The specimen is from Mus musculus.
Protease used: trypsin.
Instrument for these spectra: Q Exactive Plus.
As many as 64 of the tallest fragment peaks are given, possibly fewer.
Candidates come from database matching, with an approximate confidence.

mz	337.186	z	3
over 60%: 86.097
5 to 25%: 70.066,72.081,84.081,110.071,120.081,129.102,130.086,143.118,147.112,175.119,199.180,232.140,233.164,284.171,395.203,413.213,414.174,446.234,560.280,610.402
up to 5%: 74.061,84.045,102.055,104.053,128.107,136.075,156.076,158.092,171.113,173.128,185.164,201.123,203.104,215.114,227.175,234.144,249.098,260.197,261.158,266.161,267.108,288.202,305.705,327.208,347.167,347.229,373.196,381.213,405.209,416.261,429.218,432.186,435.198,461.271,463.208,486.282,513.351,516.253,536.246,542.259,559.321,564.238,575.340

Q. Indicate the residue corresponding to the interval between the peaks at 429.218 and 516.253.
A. The gap amounts to 87.035; the matching residue is serine (S) at residue mass 87.032.

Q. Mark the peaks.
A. 147.112 y1 +K; 74.061 y1++; 234.144 y2 +S; 381.213 y3 +F; 429.218 b5; 215.114 b5++; 516.253 b6 +S; 129.102 y1-H2O; 130.086 y1-NH3; 84.081 imm K-NH3; 86.097 imm L/I; 120.081 imm F

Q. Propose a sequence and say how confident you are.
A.
- RGASGSIFSK: 95%

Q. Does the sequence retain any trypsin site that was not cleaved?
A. Cleavage did not occur after R1; the total is 1.

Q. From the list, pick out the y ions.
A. y1, y2 and y3.

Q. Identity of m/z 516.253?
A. What appears at m/z 516.253 is b6, namely the first 6 residues (RGASGS), charge 1+.